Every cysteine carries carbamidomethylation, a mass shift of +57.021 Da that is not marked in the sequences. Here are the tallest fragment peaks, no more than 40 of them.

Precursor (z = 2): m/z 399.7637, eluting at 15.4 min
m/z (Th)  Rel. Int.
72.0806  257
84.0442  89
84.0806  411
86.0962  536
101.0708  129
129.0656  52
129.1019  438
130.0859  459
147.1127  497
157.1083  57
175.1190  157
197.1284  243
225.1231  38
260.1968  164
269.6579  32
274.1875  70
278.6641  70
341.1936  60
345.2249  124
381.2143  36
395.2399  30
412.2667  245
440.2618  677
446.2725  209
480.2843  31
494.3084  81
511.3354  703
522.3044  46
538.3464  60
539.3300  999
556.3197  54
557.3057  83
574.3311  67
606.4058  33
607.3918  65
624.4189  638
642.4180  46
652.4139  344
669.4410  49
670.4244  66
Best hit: RPSVVLK
Reliability: 99%
Precursor mass error: +0.7 ppm
Taxon: Toxoplasma gondii
Assignments: imm. V (72.0806) | imm. K-NH3 (84.0806) | imm. L/I (86.0962) | y1-H2O+ (129.1019) | y1-NH3+ (130.0859) | y1+ (147.1127) | y2+ (260.1968) | b3+ (341.1936) | a4+ (412.2667) | b4+ (440.2618) | a5+ (511.3354) | b5-NH3+ (522.3044) | b5+ (539.3300) | a6+ (624.4189) | y6+ (642.4180) | b6+ (652.4139)

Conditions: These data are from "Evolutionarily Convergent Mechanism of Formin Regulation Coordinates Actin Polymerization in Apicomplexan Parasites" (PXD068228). Species of origin: Toxoplasma gondii ME49. Bead-bound proteins boiled in reducing buffer, partly separated on 12% Bis-Tris gel, Coomassie-stained, excised, reduced, alkylated, trypsin-digested in gel; 2 h C18 nanoLC on Orbitrap Eclipse, data-dependent HCD MS2. The sample: strain: ME49; extract: in-gel tryptic digest. The peptides come from proteins digested with trypsin. These spectra were measured on Orbitrap Eclipse.